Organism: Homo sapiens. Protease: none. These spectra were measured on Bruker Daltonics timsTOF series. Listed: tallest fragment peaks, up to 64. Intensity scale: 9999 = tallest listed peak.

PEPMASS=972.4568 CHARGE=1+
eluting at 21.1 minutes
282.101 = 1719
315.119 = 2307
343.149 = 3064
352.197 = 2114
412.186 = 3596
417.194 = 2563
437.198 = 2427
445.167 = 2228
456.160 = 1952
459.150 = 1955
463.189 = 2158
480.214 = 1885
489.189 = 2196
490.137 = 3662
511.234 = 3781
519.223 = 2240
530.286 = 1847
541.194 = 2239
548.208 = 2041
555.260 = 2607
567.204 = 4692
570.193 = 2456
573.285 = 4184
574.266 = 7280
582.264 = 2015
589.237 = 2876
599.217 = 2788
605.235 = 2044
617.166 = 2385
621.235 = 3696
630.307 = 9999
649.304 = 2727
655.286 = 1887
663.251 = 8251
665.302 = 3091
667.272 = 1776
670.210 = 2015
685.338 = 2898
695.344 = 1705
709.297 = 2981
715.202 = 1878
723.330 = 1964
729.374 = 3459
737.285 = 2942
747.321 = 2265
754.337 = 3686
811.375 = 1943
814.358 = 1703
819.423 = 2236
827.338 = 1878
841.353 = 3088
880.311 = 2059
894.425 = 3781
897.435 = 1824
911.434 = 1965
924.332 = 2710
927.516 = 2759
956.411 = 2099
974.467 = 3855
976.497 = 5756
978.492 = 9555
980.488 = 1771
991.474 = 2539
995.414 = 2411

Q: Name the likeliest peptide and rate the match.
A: {"NEVGPDAASL": "99%"}

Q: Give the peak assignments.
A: b(5)-NH3 at 480.214; y(6) at 573.285; y(7) at 630.307; y(8) at 729.374; b(8) at 754.337; b(9) at 841.353

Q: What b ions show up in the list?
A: b8 and b9.